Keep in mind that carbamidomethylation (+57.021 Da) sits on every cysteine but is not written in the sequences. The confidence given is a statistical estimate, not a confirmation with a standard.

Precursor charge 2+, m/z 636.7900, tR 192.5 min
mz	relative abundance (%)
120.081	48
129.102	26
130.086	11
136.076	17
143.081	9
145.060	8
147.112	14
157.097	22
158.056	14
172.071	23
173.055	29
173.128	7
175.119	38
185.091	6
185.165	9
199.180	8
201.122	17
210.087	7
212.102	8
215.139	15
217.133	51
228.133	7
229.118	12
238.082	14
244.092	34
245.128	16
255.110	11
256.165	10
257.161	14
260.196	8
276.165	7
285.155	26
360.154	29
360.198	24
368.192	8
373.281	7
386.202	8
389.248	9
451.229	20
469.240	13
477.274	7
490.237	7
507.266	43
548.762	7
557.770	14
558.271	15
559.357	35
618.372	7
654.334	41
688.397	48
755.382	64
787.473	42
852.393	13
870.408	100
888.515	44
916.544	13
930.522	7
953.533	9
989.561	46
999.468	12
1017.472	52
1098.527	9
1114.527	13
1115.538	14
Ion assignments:
m/z 175.119: y1
m/z 360.198: y3
m/z 507.266: y4
m/z 654.334: y5
m/z 755.382: y6
m/z 870.408: y7
m/z 1017.472: y8
m/z 1114.527: y9
m/z 557.770: y9 2+
m/z 158.056: b1
m/z 255.110: b2
m/z 490.237: y4-NH3
m/z 852.393: y7-H2O
m/z 999.468: y8-H2O
m/z 548.762: y9-H2O 2+
m/z 238.082: b2-NH3
m/z 360.154: int. PFD
m/z 120.081: F immonium
m/z 558.271: y9 2+ M+1
m/z 1115.538: y9 M+1
Candidate: [Carbamyl]-NPFDTFFGQR via the M+1 peak
Conf.: strong, 90%
Modified residues: carbamylation on the N-terminus; Elemental formula: C58H78N16O17; Monoisotopic mass: 1270.5731 Da; Intensity explained: 43%; Bond coverage: 8 of 9; From protein: DnaJ homolog subfamily B member 1 (DNAJB1, P25685); Residues: 110-119; Neutral mass: 1271.565 Da (M+1 peak); Order not fixed by the main ion series: G8-Q9

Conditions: Sample from Homo sapiens. Conditions of this sample: run type: fraction series; strain: HEK293; material: cells; dose: 250 µg peptide; fraction: 01. The proteins had been digested by trypsin. Note that fragmentation was by HCD.